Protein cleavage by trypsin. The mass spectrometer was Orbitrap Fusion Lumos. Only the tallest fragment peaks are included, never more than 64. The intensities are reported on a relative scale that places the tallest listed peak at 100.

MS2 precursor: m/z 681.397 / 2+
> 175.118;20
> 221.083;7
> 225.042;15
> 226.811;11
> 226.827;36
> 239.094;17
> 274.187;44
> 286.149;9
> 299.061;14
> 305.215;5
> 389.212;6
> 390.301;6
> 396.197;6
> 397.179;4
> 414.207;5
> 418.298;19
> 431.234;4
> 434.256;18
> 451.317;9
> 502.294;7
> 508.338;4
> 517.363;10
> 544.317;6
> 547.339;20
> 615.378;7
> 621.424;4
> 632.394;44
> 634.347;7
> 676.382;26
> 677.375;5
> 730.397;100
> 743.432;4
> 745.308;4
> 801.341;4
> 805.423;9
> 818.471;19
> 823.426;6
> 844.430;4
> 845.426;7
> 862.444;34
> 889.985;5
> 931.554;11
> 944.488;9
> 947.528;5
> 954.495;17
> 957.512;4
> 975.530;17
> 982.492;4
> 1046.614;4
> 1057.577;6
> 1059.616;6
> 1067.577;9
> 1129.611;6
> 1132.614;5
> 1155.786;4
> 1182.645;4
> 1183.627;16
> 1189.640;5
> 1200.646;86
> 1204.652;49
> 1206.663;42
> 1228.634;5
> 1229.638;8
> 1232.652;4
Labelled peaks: [(175.118, "y1"), (286.149, "y2-NH3"), (305.215, "intact tag"), (390.301, "a1"), (414.207, "y3-NH3"), (418.298, "b1"), (431.234, "y3"), (517.363, "b2"), (544.317, "y4"), (632.394, "b3"), (730.397, "y5"), (818.471, "b4"), (845.426, "y6"), (931.554, "b5"), (944.488, "y7"), (1059.616, "b6")]
Putative IDs:
* [TMTpro]-LVDWLQQR | 99%
Chemical formula: C56[13C]7H101N15[15N]2O16
Explained intensity: 30%
Order not fixed by the main ion series: none